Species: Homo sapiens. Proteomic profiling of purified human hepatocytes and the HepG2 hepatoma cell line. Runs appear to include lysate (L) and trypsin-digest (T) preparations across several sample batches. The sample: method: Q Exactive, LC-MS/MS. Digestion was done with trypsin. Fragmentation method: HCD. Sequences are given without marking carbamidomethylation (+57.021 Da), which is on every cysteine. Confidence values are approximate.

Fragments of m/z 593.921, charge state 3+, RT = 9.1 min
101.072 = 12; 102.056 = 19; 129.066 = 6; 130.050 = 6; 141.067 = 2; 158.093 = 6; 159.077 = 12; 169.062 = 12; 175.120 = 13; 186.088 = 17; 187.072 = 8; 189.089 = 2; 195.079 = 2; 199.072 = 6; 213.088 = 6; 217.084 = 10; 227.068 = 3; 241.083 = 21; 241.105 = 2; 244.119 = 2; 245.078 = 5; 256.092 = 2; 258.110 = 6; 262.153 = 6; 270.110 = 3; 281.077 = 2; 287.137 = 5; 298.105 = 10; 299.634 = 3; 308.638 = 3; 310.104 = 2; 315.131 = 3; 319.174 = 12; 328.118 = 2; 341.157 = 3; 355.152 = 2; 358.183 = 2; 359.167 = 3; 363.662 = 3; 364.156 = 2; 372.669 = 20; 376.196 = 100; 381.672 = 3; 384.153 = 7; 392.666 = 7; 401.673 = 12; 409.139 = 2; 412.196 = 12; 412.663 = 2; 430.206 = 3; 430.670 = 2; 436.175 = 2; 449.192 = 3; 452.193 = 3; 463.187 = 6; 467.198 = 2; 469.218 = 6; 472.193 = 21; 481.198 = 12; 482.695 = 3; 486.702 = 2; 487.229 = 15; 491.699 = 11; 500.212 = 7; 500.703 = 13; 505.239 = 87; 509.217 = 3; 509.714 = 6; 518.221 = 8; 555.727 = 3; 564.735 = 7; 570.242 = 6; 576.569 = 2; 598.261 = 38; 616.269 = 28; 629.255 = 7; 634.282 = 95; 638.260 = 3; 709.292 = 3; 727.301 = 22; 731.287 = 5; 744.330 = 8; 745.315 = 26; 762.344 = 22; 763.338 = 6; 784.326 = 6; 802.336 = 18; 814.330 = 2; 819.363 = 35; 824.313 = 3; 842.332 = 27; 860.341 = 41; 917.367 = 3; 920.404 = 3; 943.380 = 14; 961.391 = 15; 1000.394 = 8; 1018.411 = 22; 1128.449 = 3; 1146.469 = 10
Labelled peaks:
| m/z | ion |
|---|---|
| 175.120 | y1 +R |
| 262.153 | y2 +S |
| 319.174 | y3 +G |
| 376.196 | y4 +G |
| 505.239 | y5 +E |
| 634.282 | y6 +E |
| 762.344 | y7 +Q |
| 381.672 | y7^2+ |
| 819.363 | y8 +G |
| 920.404 | y9 +T |
| 518.221 | y10^2+ +D |
| 187.072 | b2 +EG |
| 430.206 | b4 +SR |
| 487.229 | b5 +G |
| 244.119 | b5^2+ |
| 616.269 | b6 +E |
| 308.638 | b6^2+ |
| 745.315 | b7 +E |
| 860.341 | b8 +D |
| 430.670 | b8^2+ |
| 961.391 | b9 +T |
| 481.198 | b9^2+ |
| 1018.411 | b10 +G |
| 509.714 | b10^2+ |
| 1146.469 | b11 +Q |
| 638.260 | b12^2+ +E |
| 731.287 | b14^2+ +EG |
| 158.093 | y1-17 |
| 358.183 | y4-18 |
| 359.167 | y4-17 |
| 744.330 | y7-18 |
| 372.669 | y7-18^2+ |
| 802.336 | y8-17 |
| 401.673 | y8-17^2+ |
| 452.193 | y9-17^2+ |
| 509.217 | y10-18^2+ |
| 169.062 | b2-18 |
| 256.092 | b3-18 |
| 412.196 | b4-18 |
| 469.218 | b5-18 |
| 598.261 | b6-18 |
| 299.634 | b6-18^2+ |
| 727.301 | b7-18 |
| 364.156 | b7-18^2+ |
| 842.332 | b8-18 |
| 943.380 | b9-18 |
| 472.193 | b9-18^2+ |
| 1000.394 | b10-18 |
| 500.703 | b10-18^2+ |
| 1128.449 | b11-18 |
| 564.735 | b11-18^2+ |
| 629.255 | b12-18^2+ |
| 102.056 | a1 |
| 159.077 | a2 |
| 186.088 | internal-GQ |
| 189.089 | internal-DT-28 |
| 199.072 | internal-DT-18 |
| 217.084 | internal-DT |
| 227.068 | internal-ED-18 |
| 245.078 | internal-ED |
| 258.110 | internal-QE |
| 287.137 | internal-TGQ |
| 315.131 | internal-GQE |
| 101.072 | imm. Q |
Likeliest peptide: EGSRGEEDTGQEEGGSR
Conf.: 0.99
Modifications: none; Formula: C66H106N24O34; Protein: E3 ubiquitin-protein ligase HUWE1 (HUWE1, Q7Z6Z7); Position in protein: 1296-1312; Organism: Homo sapiens; Neutral mass: 1778.741 Da; Residues the ladder does not order: E1-G2, S3-R4